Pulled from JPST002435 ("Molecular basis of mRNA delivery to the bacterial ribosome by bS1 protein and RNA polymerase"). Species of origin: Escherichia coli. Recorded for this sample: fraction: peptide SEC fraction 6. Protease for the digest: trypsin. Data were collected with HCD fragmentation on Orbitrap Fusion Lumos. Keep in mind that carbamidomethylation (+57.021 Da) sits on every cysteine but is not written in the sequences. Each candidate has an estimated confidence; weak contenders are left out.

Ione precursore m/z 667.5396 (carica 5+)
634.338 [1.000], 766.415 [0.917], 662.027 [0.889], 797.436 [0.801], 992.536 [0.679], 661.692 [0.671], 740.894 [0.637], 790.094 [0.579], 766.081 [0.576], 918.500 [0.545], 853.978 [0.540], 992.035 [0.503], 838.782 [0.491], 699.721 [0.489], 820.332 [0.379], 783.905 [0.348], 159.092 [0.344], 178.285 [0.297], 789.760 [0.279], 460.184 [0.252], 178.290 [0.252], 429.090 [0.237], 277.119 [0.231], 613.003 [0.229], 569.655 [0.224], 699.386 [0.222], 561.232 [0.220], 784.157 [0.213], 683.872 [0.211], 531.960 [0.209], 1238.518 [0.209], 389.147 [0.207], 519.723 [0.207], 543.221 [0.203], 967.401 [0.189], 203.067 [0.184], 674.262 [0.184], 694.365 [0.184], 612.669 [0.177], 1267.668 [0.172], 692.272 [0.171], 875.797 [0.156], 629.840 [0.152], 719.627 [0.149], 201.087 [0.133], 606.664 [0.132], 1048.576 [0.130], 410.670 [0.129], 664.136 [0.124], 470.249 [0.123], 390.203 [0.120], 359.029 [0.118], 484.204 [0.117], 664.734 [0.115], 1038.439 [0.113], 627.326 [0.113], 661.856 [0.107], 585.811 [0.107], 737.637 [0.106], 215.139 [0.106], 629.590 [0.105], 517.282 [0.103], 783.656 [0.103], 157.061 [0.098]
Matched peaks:
| m/z | ion |
|---|---|
| 470.25 | y4 |
| 797.44 | y7 |
| 517.28 | y9^2 |
| 585.81 | y10^2 |
| 1267.67 | y11 |
| 634.34 | y11^2 |
| 683.87 | y12^2 |
| 740.89 | y13^2 |
| 531.96 | y14^3 |
| 853.98 | y15^2 |
| 569.66 | y15^3 |
| 918.50 | y16^2 |
| 612.67 | y16^3 |
| 992.04 | y17^2 |
| 661.69 | y17^3 |
| 1048.58 | y18^2 |
| 699.39 | y18^3 |
| 766.08 | y20^3 |
| 789.76 | y21^3 |
| 838.78 | y22^3 |
| 203.07 | b2 |
| 389.15 | b3 |
| 460.18 | b4 |
| 561.23 | b5 |
| 692.27 | b6 |
| 820.33 | b7 |
| 967.40 | b8 |
| 1038.44 | b9 |
| 1238.52 | b11 |
| 543.22 | b5-H2O |
| 674.26 | b6-H2O |
| 664.14 | precursor-NH3^5 |
| 201.09 | int AE |
| 277.12 | int FE |
| 390.20 | int EIF |
| 159.09 | imm. W |
| 613.00 | y16^3 M+1 |
| 662.03 | y17^3 M+1 |
| 699.72 | y18^3 M+1 |
| 766.42 | y20^3 M+1 |
| 790.09 | y21^3 M+1 |
| 992.54 | y17^2 M+1 |
Proposed sequence: SDWATMQFAAEIFEILNVPHHVEVVSAHR (prob. 99%)
Formula: C151H225N41O43S
Monoisotopic mass: 3332.6401 Da
Explained intensity: 81%
Backbone bonds with an ion: 20 of 28
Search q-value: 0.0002
Organism: Escherichia coli
Observed mass: 3332.662 Da